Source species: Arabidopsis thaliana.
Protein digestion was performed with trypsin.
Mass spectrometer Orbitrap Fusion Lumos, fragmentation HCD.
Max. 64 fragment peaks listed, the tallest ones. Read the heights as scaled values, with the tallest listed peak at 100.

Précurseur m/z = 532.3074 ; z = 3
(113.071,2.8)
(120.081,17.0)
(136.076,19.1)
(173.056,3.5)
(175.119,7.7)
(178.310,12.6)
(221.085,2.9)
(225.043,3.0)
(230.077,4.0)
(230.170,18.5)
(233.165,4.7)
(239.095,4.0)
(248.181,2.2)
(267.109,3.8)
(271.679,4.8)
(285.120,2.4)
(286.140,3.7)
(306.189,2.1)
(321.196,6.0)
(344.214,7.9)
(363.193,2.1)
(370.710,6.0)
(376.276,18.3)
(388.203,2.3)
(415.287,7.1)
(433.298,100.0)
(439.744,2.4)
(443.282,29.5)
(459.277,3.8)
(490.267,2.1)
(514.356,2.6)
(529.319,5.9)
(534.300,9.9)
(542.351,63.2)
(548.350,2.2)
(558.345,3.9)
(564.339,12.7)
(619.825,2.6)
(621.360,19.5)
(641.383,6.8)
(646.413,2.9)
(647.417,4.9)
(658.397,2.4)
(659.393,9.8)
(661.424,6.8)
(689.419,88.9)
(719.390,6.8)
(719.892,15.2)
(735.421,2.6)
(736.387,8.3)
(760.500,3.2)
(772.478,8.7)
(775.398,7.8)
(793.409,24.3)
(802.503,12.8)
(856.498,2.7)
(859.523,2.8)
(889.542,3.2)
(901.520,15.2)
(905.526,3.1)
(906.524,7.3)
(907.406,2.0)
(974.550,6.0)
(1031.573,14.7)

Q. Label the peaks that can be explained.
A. 120.08 (imm F), 173.06 (internal GD), 230.08 (internal GDG), 230.17 (tag ion), 286.14 (internal IGD), 344.21 (b1), 376.28 (y1), 388.20 (y6-H2O^2), 415.29 (a2), 433.30 (y2), 443.28 (b2), 514.36 (a3), 542.35 (b3), 564.34 (y3), 621.36 (y4), 661.42 (a4), 689.42 (b4), 736.39 (y5), 775.40 (y6-H2O), 793.41 (y6), 802.50 (b5), 859.52 (b6), 974.55 (b7), 1031.57 (b8)

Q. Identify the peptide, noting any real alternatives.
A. (tmt)-NVVFIGDGMGK(tmt) [almost certain, 99%]